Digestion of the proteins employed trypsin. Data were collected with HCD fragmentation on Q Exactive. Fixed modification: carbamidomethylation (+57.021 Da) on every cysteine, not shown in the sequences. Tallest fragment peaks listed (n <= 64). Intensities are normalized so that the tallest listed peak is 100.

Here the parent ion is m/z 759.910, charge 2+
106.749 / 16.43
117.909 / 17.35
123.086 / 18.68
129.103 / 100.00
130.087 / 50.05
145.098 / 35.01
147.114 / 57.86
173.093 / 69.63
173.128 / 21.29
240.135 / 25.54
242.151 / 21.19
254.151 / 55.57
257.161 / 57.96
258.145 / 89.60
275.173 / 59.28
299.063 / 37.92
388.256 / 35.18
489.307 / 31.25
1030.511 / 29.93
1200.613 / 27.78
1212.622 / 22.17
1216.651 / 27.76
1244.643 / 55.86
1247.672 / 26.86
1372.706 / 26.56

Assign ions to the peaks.
147.114 y1+ +K | 275.173 y2+ +Q | 388.256 y3+ +L | 489.307 y4+ +T | 1247.672 y10+ | 173.093 b2+ +AT | 1030.511 b9+ | 1244.643 b11+ +TL | 1372.706 b12+ +Q | 129.103 y1-H2O+ | 130.087 y1-NH3+ | 257.161 y2-H2O+ | 258.145 y2-NH3+ | 254.151 b3-H2O+ | 145.098 a2+ | 1216.651 a11+ | 242.151 int(LQ)

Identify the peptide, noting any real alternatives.
ATVSEKREETLQK (0.99)

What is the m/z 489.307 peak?
m/z 489.307 is identified as y4+, representing the last 4 residues (TLQK), charge 1+.

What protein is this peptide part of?
Uncharacterized protein (LtaPh_0100600, A0A640K7S3, Leishmania tarentolae), residues 173 to 185.

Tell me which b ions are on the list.
b2, b9, b11 and b12.